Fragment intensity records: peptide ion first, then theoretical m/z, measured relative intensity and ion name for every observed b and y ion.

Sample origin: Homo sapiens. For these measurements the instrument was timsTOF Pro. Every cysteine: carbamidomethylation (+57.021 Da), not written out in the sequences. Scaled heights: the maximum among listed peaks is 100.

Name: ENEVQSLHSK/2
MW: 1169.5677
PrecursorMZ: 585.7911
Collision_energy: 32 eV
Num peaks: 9
371.204 54 y3
472.204 32 b4
484.288 46 y4
571.320 100 y5
600.262 53 b5
687.294 34 b6
699.378 44 y6
798.447 83 y7
927.489 61 y8

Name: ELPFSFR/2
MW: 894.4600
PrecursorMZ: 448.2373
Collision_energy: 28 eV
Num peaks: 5
322.187 68 y2
409.219 49 y3
556.288 42 y4
653.341 100 y5
766.425 25 y6

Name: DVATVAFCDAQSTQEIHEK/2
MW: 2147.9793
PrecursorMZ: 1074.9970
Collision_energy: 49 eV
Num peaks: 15
286.140 100 b3
387.187 88 b4
413.214 45 y3
486.256 48 b5
526.298 63 y4
557.293 76 b6
655.341 89 y5
704.361 61 b7
783.400 81 y6
971.479 54 y8
1050.456 84 b10
1170.575 58 y10
1178.515 38 b11
1445.633 56 y12
1592.701 64 y13

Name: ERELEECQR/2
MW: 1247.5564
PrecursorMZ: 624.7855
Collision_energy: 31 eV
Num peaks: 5
592.251 100 y4
721.293 63 y5
786.363 45 b6
834.377 96 y6
963.420 49 y7

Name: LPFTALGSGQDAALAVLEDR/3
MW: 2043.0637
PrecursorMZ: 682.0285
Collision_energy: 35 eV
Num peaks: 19
290.146 30 y2
419.188 27 y3
459.260 31 b4
530.297 42 b5
532.273 59 y4
631.341 100 y5
643.381 72 b6
672.841 45 y13++
700.403 33 b7
702.378 85 y6
787.435 27 b8
815.462 42 y7
844.456 20 b9
886.499 20 y8
957.536 26 y9
972.515 29 b10
1072.563 26 y10
1087.542 25 b11
1229.616 37 b13

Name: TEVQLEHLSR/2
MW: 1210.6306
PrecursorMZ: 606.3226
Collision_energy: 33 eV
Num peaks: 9
262.151 29 y2
330.166 31 b3
512.294 74 y4
641.337 94 y5
754.421 100 y6
882.479 22 y7
950.494 12 b8
981.548 44 y8
1110.590 20 y9

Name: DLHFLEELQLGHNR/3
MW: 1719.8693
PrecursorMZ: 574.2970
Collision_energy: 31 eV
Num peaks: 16
366.177 76 b3
426.221 65 y3
483.242 100 y4
499.253 20 b8++
513.246 56 b4
596.326 60 y5
604.823 69 y10++
626.330 74 b5
648.335 81 b11++
724.385 61 y6
755.372 77 b6
837.469 85 y7
884.415 48 b7
966.512 23 y8
997.499 61 b8
1208.638 31 y10

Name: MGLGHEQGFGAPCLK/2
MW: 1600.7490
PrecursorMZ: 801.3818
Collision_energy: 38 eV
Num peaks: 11
496.234 100 b5
517.280 72 y4
625.276 25 b6
645.339 34 y6
753.335 49 b7
810.356 65 b8
849.429 35 y8
957.425 51 b9
1085.483 76 b11
1106.530 67 y10
1243.589 60 y11

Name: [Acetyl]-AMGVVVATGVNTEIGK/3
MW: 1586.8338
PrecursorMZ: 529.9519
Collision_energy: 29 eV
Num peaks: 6
500.254 98 b5
599.322 61 b6
661.352 87 y6
760.420 92 y7
771.407 71 b8
1041.540 100 b11

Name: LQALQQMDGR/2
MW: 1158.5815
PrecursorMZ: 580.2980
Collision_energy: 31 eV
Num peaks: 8
313.187 68 b3
426.271 64 b4
478.208 66 y4
606.266 73 y5
734.325 100 y6
847.409 55 y7
918.446 46 y8
985.477 41 b9

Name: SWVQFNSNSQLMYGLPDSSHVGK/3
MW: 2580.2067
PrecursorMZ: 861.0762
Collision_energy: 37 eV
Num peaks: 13
274.119 62 b2
373.187 39 b3
645.811 100 y12++
648.314 68 b5
826.405 61 y8
939.489 45 y9
967.457 43 y18++
996.511 50 y10
1040.991 57 y19++
1105.021 44 y20++
1159.574 62 y11
1189.547 30 b21++
1291.607 33 b11